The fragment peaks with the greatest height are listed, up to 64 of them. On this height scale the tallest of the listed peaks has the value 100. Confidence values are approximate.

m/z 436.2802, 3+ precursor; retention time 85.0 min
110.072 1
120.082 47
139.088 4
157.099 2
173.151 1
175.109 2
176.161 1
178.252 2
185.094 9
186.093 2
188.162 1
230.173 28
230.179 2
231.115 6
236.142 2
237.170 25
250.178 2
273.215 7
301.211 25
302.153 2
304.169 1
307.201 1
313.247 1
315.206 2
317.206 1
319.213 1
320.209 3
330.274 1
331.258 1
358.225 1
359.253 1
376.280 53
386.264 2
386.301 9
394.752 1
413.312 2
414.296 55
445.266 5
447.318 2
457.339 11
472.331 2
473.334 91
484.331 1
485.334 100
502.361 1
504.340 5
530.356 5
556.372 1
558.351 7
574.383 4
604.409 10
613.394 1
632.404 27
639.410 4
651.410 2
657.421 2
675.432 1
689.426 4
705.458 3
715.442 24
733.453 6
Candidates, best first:
* [TMT6plex]-ALAFTTPK[TMT6plex], 0.99
PTMs: a TMT 6/10/11-plex tag on the N-terminus and a TMT 6/10/11-plex tag on K8 | Chemical formula: C56[13C]8H105N11[15N]2O15 | Calculated monoisotopic mass: 1305.8062 Da | Precursor error: +9.6 ppm | Matched intensity: 85% | Backbone bonds with an ion: 7 of 7 | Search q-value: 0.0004
Identified fragments:
110.072 1 unknown
120.082 47 Imm-F
139.088 4 unknown
157.099 2 unknown
173.151 1 unknown
175.109 2 unknown
176.161 1 unknown
178.252 2 unknown
185.094 9 unknown
186.093 2 unknown
188.162 1 unknown
230.173 28 cleaved tag
230.179 2 unknown
231.115 6 unknown
236.142 2 unknown
237.170 25 y2 2+
250.178 2 unknown
273.215 7 a1
301.211 25 b1
302.153 2 unknown
304.169 1 unknown
307.201 1 unknown
313.247 1 unknown
315.206 2 unknown
317.206 1 unknown
319.213 1 unknown
320.209 3 unknown
330.274 1 unknown
331.258 1 unknown
358.225 1 unknown
359.253 1 y1-NH3
376.280 53 y1
386.264 2 unknown
386.301 9 a2
394.752 1 unknown
413.312 2 unknown
414.296 55 b2
445.266 5 unknown
447.318 2 unknown
457.339 11 a3
472.331 2 unknown
473.334 91 y2
484.331 1 unknown
485.334 100 b3
502.361 1 unknown
504.340 5 unknown
530.356 5 unknown
556.372 1 y3-H2O
558.351 7 unknown
574.383 4 y3
604.409 10 a4
613.394 1 unknown
632.404 27 b4
639.410 4 unknown
651.410 2 unknown
657.421 2 y4-H2O
675.432 1 y4
689.426 4 unknown
705.458 3 a5
715.442 24 b5-H2O
733.453 6 b5

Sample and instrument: Origin (species): Desulfitobacterium hafniense DCB-2. Conditions of this sample: strain: DCB-2; material: cells; extract: OFF-Gel peptide fraction; fraction: 12. Protease for the digest: trypsin. Fragment spectra were generated by HCD and measured on Orbitrap Fusion Lumos.